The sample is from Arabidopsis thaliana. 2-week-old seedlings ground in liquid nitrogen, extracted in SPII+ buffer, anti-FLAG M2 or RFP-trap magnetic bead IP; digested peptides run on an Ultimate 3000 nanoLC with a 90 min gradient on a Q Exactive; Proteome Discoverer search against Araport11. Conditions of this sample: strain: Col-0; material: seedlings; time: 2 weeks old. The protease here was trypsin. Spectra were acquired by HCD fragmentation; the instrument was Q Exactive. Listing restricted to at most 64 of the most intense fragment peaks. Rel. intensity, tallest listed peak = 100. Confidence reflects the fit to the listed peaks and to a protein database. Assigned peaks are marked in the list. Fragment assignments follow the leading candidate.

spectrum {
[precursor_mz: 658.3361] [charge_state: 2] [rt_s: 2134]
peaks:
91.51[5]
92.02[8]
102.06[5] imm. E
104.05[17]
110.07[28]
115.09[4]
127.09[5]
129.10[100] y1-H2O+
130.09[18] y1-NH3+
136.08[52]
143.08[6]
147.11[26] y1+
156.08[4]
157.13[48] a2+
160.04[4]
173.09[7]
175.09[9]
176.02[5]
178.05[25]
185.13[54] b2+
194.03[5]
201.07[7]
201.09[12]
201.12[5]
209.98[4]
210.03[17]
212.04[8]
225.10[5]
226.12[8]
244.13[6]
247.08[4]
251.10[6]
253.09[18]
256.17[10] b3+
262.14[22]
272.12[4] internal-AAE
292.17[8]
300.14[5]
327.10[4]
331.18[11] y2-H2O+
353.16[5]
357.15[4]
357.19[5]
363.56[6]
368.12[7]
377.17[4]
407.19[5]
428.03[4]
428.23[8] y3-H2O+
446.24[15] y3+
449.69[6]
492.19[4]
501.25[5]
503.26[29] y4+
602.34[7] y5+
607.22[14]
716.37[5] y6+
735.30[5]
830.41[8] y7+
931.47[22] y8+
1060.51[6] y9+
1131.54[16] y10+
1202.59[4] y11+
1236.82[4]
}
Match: LAAETNNVGPW(ox)K [75%]